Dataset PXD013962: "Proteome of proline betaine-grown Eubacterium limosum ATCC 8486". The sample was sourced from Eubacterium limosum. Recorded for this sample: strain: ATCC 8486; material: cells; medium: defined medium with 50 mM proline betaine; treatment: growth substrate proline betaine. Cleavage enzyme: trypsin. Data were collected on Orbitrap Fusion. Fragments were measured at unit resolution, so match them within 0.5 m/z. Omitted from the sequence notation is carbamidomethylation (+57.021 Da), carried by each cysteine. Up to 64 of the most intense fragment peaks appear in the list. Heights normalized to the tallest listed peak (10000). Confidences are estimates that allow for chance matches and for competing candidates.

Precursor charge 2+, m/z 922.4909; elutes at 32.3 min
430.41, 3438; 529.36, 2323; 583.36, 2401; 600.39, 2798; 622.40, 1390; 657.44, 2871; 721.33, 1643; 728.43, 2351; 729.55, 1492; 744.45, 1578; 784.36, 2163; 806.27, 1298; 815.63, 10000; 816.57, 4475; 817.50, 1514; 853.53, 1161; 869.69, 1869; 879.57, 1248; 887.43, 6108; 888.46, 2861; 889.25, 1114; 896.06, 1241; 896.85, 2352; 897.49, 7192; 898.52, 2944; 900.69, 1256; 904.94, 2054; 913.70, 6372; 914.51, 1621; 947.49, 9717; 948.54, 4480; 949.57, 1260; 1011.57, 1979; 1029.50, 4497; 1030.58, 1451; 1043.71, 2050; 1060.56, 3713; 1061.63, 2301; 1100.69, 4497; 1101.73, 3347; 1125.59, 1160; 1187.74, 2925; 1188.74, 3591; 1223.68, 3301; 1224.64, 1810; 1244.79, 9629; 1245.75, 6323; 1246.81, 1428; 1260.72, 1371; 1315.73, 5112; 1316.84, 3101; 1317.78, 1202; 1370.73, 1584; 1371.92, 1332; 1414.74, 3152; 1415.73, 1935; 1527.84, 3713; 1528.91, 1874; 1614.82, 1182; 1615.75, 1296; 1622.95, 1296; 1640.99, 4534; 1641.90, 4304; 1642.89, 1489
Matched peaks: 430.41 = y4, 728.43 = y7 +AQV, 815.63 = y8 +S, 1043.71 = y10 +DI, 1100.69 = y11 +G, 1187.74 = y12 +S, 1244.79 = y13 +G, 600.39 = b6, 744.45 = b8 +GS, 1029.50 = b11 +GDI, 1414.74 = b15, 1527.84 = b16 +L, 1640.99 = b17 +L, 583.36 = b6-NH3, 784.36 = b9-NH3, 1011.57 = b11-H2O, 1622.95 = b17-H2O, 529.36 = b5 or y5, 657.44 = b7 or y6, 1315.73 = y14 or b14, 913.70 = precursor-H2O²⁺, 816.57 = y8 isotope, 1030.58 = b11 isotope, 1101.73 = y11 isotope, 1245.75 = y13 isotope, 1415.73 = b15 isotope, 1528.91 = b16 isotope, 1641.90 = b17 isotope
Putative peptide: NVSDLAGSGDISAQVLLGK - secure, 99%
Mods: none
Elemental formula: C78H134N22O29
Precursor mass error: -0.8 ppm
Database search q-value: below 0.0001
Observed mass: 1842.967 Da